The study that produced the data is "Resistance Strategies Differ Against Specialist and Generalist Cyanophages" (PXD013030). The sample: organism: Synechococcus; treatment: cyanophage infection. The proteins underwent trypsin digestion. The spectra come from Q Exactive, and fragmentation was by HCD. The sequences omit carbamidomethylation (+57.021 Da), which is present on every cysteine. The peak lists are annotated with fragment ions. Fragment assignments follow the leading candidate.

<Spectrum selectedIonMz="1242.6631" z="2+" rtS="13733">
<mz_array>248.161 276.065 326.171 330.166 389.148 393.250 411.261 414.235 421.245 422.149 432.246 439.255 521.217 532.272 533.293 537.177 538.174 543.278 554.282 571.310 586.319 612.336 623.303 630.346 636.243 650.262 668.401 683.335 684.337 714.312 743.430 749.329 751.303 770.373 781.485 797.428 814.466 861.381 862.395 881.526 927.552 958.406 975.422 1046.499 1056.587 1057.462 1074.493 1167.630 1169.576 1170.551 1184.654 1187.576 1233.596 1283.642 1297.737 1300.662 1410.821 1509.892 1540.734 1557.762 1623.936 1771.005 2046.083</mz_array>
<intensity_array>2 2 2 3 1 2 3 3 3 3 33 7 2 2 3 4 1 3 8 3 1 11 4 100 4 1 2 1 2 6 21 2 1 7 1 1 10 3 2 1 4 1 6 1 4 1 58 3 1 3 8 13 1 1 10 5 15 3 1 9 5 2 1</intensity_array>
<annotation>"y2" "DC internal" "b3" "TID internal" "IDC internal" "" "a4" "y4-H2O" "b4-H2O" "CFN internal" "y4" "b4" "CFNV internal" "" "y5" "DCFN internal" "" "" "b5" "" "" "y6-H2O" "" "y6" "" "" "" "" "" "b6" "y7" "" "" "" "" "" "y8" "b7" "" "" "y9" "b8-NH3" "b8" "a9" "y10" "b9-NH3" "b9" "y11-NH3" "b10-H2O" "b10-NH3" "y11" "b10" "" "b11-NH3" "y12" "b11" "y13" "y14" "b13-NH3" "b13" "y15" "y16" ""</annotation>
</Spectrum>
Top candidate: (pyro)-QLTIDCFNVLLQELAIPTPSTK (prob. 0.99)
Monoisotopic mass: 2483.2982 Da
Precursor error: +5.4 ppm
Explained intensity: 90%
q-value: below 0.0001